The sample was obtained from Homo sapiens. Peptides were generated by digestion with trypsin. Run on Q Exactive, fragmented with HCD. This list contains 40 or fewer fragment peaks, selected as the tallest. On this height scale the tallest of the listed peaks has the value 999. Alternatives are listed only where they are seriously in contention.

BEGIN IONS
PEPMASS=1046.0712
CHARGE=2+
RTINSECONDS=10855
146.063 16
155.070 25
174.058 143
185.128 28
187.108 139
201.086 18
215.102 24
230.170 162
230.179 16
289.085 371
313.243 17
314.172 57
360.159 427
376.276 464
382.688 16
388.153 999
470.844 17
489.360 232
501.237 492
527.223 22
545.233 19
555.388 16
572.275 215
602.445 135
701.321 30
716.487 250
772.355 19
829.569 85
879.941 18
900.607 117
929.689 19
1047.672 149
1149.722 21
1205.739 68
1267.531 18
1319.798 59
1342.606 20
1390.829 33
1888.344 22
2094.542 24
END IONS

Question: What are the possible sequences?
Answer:
- [+42.0106]-MDVLAEANGTFALNLLK[+229.1629] [0.99]

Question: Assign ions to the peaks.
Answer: a1 at 146.063 | b1 at 174.058 | int. LA at 185.128 | int. DV-CO at 187.108 | int. AE at 201.086 | int. DV at 215.102 | cleaved tag at 230.170 | b2 at 289.085 | int. LAE at 314.172 | a3 at 360.159 | y1 at 376.276 | b3 at 388.153 | y2 at 489.360 | b4 at 501.237 | b5 at 572.275 | y3 at 602.445 | b6 at 701.321 | y4 at 716.487 | b7 at 772.355 | y5 at 829.569 | y6 at 900.607 | y7 at 1047.672 | y9 at 1205.739 | y10 at 1319.798 | y11 at 1390.829

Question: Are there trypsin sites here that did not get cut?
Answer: Zero.

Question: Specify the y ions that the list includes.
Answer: y1, y2, y3, y4, y5, y6, y7, y9, y10 and y11.

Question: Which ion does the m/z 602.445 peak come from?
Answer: The peak at m/z 602.445 belongs to y3, i.e. the last 3 residues (LLK), charge 1+.

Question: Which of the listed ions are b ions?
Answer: b1, b2, b3, b4, b5, b6 and b7.